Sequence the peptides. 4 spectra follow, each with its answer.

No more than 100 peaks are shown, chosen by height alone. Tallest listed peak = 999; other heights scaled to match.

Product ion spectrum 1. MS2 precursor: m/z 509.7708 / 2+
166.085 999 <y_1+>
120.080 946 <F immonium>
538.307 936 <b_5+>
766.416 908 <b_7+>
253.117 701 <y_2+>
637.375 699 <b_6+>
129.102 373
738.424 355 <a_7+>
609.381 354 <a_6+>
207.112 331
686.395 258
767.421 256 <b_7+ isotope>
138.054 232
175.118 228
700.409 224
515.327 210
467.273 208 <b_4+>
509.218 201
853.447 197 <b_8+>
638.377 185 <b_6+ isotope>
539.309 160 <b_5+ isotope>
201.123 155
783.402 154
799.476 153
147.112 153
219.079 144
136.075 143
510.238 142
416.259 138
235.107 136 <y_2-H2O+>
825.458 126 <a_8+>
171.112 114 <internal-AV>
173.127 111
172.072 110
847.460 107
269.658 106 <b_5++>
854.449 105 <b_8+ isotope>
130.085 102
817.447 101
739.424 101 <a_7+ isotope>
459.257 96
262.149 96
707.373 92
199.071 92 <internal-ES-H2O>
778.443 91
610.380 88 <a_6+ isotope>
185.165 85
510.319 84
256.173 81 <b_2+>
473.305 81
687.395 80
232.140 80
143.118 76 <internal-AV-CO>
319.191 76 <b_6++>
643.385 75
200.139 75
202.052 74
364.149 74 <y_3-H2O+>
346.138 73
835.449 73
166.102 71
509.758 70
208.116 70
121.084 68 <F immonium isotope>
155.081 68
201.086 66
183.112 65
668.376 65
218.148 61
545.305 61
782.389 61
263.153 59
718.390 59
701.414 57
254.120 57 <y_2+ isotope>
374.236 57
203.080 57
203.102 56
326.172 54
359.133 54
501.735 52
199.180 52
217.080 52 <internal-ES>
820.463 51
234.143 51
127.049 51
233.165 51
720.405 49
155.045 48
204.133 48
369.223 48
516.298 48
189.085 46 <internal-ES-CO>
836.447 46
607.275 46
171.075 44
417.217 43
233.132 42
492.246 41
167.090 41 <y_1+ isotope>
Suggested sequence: RVPNAVESF
Match confidence: 0.99
Intensity explained: 55% | Bonds covered: 6 of 8 | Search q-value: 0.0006 | From protein: Uncharacterized protein (CELE_F14H3.4, O45366) | Measured neutral mass: 1017.527 Da

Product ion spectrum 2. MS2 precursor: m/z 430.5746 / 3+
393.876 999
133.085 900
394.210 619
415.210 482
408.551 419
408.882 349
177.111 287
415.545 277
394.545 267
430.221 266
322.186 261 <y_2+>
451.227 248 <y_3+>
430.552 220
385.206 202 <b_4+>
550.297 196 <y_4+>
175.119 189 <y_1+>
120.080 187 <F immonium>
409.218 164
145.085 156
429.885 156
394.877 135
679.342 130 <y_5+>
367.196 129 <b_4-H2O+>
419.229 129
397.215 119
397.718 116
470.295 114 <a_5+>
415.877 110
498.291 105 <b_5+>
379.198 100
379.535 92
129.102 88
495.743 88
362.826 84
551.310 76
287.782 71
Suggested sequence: IPSSLLEVEFR
Match confidence: 0.99
Intensity explained: 21% | Bonds covered: 7 of 10 | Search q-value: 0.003 | From protein: Phosphoacetylglucosamine mutase (pgm-3, Q19680) | Measured neutral mass: 1288.702 Da

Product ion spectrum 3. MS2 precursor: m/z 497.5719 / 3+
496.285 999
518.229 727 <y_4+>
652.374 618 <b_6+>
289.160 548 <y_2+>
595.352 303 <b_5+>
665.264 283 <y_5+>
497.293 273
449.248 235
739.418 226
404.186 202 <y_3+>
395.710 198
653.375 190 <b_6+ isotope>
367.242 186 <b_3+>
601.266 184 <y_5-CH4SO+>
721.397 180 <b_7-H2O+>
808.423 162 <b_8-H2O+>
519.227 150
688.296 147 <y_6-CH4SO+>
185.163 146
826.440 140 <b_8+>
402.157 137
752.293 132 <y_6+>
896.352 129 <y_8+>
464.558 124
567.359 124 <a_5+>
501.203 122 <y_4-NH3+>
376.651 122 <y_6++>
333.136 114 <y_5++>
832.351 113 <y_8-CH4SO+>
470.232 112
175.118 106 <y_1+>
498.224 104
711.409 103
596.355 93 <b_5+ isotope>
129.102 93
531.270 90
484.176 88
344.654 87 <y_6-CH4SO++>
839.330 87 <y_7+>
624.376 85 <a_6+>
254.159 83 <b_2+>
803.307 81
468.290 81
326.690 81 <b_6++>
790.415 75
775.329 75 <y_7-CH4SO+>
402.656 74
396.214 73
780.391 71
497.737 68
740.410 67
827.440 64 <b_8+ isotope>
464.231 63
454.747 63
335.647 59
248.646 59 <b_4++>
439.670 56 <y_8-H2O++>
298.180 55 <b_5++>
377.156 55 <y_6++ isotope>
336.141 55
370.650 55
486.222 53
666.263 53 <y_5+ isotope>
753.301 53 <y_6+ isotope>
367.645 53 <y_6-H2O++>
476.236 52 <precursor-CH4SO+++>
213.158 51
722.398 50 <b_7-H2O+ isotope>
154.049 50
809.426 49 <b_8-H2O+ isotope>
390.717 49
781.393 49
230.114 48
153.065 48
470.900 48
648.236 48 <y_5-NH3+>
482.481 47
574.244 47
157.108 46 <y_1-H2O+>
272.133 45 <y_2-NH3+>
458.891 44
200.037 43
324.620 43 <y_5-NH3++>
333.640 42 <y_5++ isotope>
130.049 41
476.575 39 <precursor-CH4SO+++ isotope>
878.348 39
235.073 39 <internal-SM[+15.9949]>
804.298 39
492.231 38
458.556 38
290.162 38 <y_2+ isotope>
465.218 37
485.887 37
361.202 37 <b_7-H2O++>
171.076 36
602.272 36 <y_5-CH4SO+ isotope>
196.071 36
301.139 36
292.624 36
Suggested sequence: RPIEVGSSM[+15.9949]NDNR
Match confidence: 0.99
Intensity explained: 56% | Bonds covered: 11 of 12 | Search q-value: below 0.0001 | From protein: YTH domain-containing protein (C15C6.3, Q9XVT2) | Measured neutral mass: 1489.694 Da

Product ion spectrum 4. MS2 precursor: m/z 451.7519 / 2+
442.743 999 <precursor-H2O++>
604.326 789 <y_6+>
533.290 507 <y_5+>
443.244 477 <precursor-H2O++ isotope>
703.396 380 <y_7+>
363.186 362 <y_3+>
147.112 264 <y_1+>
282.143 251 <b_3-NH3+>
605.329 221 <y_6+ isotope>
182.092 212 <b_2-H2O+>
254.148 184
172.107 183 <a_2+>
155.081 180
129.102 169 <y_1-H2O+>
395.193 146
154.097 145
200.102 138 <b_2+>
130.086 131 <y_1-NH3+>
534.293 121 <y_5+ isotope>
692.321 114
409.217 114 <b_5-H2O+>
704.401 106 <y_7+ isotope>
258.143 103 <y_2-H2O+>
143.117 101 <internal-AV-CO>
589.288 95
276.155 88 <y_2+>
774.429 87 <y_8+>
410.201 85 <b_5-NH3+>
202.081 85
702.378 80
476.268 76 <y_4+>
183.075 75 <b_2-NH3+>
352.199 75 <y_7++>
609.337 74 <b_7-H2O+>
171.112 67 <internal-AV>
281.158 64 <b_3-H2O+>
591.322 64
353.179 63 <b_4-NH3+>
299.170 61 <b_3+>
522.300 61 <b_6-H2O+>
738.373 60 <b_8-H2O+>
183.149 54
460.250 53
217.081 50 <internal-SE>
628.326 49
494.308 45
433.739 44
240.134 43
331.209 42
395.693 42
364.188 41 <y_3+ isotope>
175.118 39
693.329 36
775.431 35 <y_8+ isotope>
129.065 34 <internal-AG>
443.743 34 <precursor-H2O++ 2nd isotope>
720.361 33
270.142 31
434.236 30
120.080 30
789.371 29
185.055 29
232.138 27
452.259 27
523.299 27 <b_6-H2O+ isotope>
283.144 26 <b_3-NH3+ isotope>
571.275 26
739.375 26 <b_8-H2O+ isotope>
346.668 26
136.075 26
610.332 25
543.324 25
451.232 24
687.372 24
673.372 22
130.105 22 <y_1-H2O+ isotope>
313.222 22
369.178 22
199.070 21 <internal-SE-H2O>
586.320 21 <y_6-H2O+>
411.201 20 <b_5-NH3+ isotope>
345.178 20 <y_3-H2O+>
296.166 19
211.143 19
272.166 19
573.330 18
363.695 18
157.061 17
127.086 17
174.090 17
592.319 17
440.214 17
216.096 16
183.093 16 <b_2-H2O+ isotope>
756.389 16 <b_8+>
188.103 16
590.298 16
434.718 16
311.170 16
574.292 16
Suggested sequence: QAVAGISEK
Match confidence: 0.99
Intensity explained: 75% | Bonds covered: 8 of 8 | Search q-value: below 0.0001 | From protein: Tubulin-specific chaperone D (tbcd-1, Q19493) | Measured neutral mass: 901.489 Da

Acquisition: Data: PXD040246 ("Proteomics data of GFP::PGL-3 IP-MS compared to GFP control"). Sample origin: Caenorhabditis elegans. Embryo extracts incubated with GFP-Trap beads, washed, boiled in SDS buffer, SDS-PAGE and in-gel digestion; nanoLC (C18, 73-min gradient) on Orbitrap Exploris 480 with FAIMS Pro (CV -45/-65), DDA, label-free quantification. Conditions of this sample: material: embryos; treatment: heat stress (26 °C); extract: GFP-Trap immunoprecipitation. Proteins were subjected to digestion with trypsin. Fragment spectra were generated by HCD and measured on Orbitrap Exploris 480.